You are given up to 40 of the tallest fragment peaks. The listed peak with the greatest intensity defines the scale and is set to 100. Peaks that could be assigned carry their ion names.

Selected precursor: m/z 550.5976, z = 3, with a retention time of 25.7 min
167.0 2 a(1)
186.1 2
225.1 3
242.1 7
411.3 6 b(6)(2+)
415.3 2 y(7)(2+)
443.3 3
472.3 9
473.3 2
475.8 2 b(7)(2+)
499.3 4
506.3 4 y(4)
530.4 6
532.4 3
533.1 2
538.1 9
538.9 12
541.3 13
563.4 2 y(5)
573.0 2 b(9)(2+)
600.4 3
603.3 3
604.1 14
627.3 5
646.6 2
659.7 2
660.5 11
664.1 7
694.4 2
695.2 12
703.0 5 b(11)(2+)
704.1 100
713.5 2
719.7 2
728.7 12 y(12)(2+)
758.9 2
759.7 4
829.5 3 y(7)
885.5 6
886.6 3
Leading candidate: [+57.0215]-HEERPDEHGFIAR - 0.40; or H[+57.0215]EERPDEHGFIAR - 0.35; or HE[+57.0215]ERPDEHGFIAR - 0.05
Protein match: Heat shock protein beta-6 (Hspb6, Q5EBG6)
Precursor neutral mass: 1648.771 Da

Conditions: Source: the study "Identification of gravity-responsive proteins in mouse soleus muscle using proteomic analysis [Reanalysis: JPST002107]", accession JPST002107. Sample: Mus musculus. Proteins were proteolysed with trypsin. What were the spectra measured on? LTQ Orbitrap Elite. Fragment masses are of low resolution, good to about 0.5 m/z.